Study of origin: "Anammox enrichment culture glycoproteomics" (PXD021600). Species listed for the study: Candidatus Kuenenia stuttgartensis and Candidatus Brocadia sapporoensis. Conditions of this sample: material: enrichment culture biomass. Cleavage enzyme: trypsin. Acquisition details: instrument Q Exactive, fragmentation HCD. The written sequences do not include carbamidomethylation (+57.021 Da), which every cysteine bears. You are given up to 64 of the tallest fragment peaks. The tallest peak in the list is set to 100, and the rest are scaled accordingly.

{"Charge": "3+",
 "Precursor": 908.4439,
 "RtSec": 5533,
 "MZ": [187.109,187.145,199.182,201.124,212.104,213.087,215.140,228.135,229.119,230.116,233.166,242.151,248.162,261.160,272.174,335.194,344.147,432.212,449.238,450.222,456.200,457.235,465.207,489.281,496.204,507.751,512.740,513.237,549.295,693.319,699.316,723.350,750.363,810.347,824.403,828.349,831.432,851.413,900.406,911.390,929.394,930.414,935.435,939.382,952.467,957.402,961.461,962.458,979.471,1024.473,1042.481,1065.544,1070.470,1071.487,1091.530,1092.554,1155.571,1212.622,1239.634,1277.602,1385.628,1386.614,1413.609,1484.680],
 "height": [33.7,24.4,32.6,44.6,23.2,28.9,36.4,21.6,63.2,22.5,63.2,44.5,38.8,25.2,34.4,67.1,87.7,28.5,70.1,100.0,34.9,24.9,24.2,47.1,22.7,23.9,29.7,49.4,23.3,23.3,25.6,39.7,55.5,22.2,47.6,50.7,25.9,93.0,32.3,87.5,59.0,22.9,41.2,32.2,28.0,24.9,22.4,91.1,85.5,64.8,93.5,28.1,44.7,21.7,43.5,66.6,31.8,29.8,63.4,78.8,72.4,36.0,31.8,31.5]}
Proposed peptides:
1. NTSHTGTETLLDDVFIQTS[Formyl]SVNSTK [about even, 45%]
2. NTSHTGTETLLDDVFIQTSS[Formyl]VNSTK [about even, 45%]
The peaks do not settle the modification site.
Precursor neutral mass: 2722.310 Da
Explained peaks (first sequence): int SV (187.109), int TL-CO (187.145), int LD-CO (201.124), int QT-H2O (212.104), int TL (215.140), int LD (229.119), int QT (230.116), int FI-CO (233.166), int IQ (242.151), y2 (248.162), int FI (261.160), y3 (335.194), int LDD (344.147), y4-NH3 (432.212), y4 (449.238), b9-H2O++ (456.200), b9++ (465.207), b10-H2O++ (512.740), b10-NH3++ (513.237), b13++ (693.319), b7 (699.316), y7 (750.363), b8-H2O (810.347), b8 (828.349), y8 (851.413), b9-H2O (911.390), b9 (929.394), y9-H2O (961.461), y9-NH3 (962.458), y9 (979.471), b10-H2O (1024.473), b10 (1042.481), y10 (1092.554), b11 (1155.571), y11 (1239.634), b13 (1385.628), b14 (1484.680)